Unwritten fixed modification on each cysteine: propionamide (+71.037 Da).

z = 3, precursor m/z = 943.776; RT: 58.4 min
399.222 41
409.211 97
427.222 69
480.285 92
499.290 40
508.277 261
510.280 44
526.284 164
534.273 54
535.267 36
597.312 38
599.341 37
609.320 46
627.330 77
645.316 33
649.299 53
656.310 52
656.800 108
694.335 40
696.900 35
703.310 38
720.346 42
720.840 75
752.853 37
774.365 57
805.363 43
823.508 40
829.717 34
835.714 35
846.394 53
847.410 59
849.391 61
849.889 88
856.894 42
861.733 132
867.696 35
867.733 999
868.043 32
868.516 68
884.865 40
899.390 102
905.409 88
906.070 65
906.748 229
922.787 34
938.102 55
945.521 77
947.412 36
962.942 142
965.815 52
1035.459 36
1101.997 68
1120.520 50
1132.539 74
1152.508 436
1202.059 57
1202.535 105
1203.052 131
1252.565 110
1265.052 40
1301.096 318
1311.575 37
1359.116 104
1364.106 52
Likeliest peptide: IDPTVTMM[Oxidation]QVEEKPDVTYSDVGGCK - tentative; or IDPTVTM[Oxidation]MQVEEKPDVTYSDVGGCK - tentative
These differ only in where the modification sits.
Organism: Homo sapiens
Identified fragments under the best match: {"a(4)": 399.222, "b(4)-18": 409.211, "b(4)": 427.222, "b(5)-18": 508.277, "b(5)": 526.284, "y(5)": 534.273, "a(6)": 599.341, "b(6)-18": 609.320, "b(6)": 627.330, "y(6)": 649.299, "y(12)^2": 656.310, "y(13)^2": 720.346, "y(15)^2": 849.391, "y(15)^2 iso1": 849.889, "b(15)-18^2": 856.894, "y(23)^3": 867.733, "y(8)": 899.390, "b(8)": 905.409, "p-17^3": 938.102, "y(17)^2": 962.942, "y(19)^2": 1101.997, "y(20)-64^2": 1120.520, "b(10)": 1132.539, "y(20)^2": 1152.508, "y(21)^2": 1202.059, "y(22)^2": 1252.565, "y(23)^2": 1301.096, "y(12)": 1311.575}

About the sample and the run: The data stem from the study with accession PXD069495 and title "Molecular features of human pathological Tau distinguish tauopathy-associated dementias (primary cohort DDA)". The sample under study is from Homo sapiens. Peptides were produced with trypsin as the protease. Recorded on timsTOF Pro.